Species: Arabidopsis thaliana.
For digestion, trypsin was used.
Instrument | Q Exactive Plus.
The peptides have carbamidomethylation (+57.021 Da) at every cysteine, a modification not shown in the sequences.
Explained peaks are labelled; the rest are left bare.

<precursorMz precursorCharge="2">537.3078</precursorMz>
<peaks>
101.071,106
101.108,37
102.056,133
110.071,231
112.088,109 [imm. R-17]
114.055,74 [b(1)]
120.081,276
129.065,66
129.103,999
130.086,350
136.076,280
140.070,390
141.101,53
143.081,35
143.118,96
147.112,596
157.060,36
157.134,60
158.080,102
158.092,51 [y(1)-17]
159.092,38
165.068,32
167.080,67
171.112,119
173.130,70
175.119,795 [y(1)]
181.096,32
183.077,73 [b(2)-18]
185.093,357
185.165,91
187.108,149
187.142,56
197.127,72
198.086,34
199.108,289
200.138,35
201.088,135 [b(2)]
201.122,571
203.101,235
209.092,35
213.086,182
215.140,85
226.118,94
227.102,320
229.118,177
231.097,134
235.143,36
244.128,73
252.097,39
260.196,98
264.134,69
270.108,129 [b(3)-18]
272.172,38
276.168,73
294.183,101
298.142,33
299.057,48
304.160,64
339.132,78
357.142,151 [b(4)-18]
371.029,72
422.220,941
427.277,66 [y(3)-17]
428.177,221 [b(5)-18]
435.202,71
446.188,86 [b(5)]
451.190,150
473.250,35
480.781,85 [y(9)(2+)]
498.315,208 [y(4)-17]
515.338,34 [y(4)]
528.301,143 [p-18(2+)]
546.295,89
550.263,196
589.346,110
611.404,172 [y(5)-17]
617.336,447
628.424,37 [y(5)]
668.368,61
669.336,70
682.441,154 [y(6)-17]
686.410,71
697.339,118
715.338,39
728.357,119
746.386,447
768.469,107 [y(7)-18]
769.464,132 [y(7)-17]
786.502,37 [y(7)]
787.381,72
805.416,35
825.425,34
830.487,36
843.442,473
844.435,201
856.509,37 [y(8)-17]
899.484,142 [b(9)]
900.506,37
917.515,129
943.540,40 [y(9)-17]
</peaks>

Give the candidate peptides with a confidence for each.
[Acetyl]-ASSSALALRR (very strong)